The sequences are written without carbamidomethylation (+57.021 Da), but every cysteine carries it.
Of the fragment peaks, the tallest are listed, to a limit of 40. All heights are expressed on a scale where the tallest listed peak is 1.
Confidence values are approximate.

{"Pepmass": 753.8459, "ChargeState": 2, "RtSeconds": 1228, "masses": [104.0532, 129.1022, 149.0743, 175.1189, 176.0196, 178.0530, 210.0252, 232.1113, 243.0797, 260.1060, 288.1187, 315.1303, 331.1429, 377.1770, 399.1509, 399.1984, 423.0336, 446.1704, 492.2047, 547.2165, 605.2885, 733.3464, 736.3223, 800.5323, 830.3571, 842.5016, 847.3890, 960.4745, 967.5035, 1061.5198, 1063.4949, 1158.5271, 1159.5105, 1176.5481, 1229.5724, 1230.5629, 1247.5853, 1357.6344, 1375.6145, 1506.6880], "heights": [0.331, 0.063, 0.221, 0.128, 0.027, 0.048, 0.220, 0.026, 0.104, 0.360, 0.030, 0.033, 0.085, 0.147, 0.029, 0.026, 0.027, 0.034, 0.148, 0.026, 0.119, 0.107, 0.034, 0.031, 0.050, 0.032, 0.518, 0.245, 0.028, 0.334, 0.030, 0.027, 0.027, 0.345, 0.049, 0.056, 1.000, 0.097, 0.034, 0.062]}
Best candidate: MQADTINQIDSDR (99%)
Modifications: none | Molecular formula: C59H99N19O25S | Theoretical neutral mass: 1505.6780 Da | Error: -0.5 ppm | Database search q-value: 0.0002 | Species: Acanthamoeba castellanii | Neutral mass: 1505.677 Da
Explained peaks:
1247.5853 → y11
847.3890 → y7
260.1060 → b2
1176.5481 → y10
1061.5198 → y9
104.0532 → M immonium
960.4745 → y8
492.2047 → y4
377.1770 → y3
175.1189 → y1
605.2885 → y5
733.3464 → y6
243.0797 → b2-17
1357.6344 → y12-18
331.1429 → b3
1506.6880 → parent
1230.5629 → y11-17
830.3571 → y7-17
1229.5724 → y11-18
446.1704 → b4
315.1303 → internal-QAD
288.1187 → internal-ADT
1158.5271 → y10-18
547.2165 → b5
232.1113 → a2

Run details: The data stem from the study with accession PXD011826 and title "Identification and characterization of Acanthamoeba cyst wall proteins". The sample is from Acanthamoeba castellanii str. Neff. Sample details: strain: Neff; material: purified mature cyst walls. Proteolysis was carried out with trypsin.